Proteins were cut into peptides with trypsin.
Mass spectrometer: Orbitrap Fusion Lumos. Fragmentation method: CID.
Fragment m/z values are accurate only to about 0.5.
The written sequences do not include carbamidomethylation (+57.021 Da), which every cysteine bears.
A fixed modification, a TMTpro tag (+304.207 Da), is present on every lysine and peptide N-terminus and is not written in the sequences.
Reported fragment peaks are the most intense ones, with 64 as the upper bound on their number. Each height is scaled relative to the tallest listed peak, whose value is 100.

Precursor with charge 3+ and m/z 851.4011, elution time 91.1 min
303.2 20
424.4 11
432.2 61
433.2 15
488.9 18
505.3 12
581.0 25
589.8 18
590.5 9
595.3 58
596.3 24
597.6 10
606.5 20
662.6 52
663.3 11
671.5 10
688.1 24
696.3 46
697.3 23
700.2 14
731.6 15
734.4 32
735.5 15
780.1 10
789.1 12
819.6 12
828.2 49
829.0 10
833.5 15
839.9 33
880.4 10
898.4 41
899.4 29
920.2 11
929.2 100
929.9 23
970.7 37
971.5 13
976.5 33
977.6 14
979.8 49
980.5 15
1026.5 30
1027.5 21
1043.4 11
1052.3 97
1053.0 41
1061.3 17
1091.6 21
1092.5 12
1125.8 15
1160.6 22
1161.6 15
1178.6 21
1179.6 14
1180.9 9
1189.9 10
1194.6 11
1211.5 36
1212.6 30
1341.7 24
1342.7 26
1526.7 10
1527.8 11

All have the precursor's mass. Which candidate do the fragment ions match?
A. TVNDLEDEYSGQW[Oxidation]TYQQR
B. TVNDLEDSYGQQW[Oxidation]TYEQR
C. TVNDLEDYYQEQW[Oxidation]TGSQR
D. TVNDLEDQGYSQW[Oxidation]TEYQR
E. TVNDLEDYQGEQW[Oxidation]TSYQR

B
Matching the b and y ions to the spectrum gives 8 for A, 18 for B, 7 for C, 12 for D and 7 for E.

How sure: fairly high, 90%
Interpreted peaks: b13(2+) at 929.2 | b15-H2O(2+) at 1052.3 | y3 at 432.2 | y4 at 595.3 | b9-H2O(2+) at 662.6 | b14(2+) at 979.8 | b12(2+) at 828.2 | y5 at 696.3 | y6 at 898.4 | b14-H2O(2+) at 970.7 | y9 at 1211.5 | b6 at 976.5 | b4 at 734.4 | y7 at 1026.5 | y9 M+1 at 1212.6 | y6 M+1 at 899.4 | b9 at 1341.7 | y10(2+) at 688.1 | y4 M+1 at 596.3 | y5 M+1 at 697.3 | b8-H2O at 1160.6 | b7 at 1091.6 | b8 at 1178.6 | y7 M+1 at 1027.5 | y9(2+) at 606.5 | y2 at 303.2 | b6(2+) at 488.9 | b15(2+) at 1061.3 | y3 M+1 at 433.2 | y11(2+) at 731.6 | b16(2+) at 1125.8 | b4 M+1 at 735.5 | b6 M+1 at 977.6 | b8 M+1 at 1179.6 | b2 at 505.3 | y12(2+) at 789.1 | b7 M+1 at 1092.5 | b13-H2O(2+) at 920.2 | b5(2+) at 424.4 | b11 M+1 at 1527.8 | y6-H2O at 880.4 | b17(2+) at 1189.9 | b9(2+) at 671.5 | b11 at 1526.7